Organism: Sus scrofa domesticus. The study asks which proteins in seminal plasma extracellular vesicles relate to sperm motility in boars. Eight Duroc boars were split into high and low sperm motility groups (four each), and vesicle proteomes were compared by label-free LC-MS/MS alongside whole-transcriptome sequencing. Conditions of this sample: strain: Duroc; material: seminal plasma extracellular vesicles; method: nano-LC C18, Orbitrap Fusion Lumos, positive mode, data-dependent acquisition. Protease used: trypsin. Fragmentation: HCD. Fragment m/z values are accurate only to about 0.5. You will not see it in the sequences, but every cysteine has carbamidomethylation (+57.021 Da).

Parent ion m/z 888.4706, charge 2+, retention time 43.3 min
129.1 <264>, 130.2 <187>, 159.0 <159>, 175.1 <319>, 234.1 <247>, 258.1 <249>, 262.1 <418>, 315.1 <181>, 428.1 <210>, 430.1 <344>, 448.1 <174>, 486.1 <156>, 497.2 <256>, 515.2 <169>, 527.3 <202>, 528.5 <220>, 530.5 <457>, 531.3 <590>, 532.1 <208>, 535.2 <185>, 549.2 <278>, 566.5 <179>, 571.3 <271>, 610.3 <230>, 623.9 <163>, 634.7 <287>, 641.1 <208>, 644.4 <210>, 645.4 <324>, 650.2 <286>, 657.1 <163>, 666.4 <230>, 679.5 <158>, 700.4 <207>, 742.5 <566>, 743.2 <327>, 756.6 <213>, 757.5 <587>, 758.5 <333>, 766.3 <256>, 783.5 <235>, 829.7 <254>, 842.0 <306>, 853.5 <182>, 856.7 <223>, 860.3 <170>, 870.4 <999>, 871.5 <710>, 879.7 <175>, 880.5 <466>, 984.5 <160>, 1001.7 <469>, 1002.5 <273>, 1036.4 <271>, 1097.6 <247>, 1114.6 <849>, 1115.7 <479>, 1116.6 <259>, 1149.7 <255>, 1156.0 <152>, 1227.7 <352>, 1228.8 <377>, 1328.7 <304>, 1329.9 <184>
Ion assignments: W immonium (159.0) | y1 (175.1) | a2 (234.1) | b2 (262.1) | b3-18 (430.1) | b3 (448.1) | y4 (530.5) | b4-18 (531.3) | b4-18 13C (532.1) | b4 (549.2) | b9^2 (566.5) | b10^2 (623.9) | b5-18 (644.4) | y5 (645.4) | y6 (742.5) | b6-18 (757.5) | b6-18 13C (758.5) | y7-17 (853.5) | y7 (870.4) | y7 13C (871.5) | precursor-18^2 (879.7) | y8-17 (984.5) | y8 (1001.7) | y8 13C (1002.5) | y9-17 (1097.6) | y9 (1114.6) | y9 13C (1115.7) | y10 (1227.7) | y11 (1328.7)
Ranking: {"CTWTILMKPDQKVR": "confident"}
PTMs: only the fixed ones
Molecular formula: C78H130N22O21S2
Error: +2.5 ppm
Intensity explained: 57%
Cleavages seen: 10 of 13
Cleavage: one end was not made by the enzyme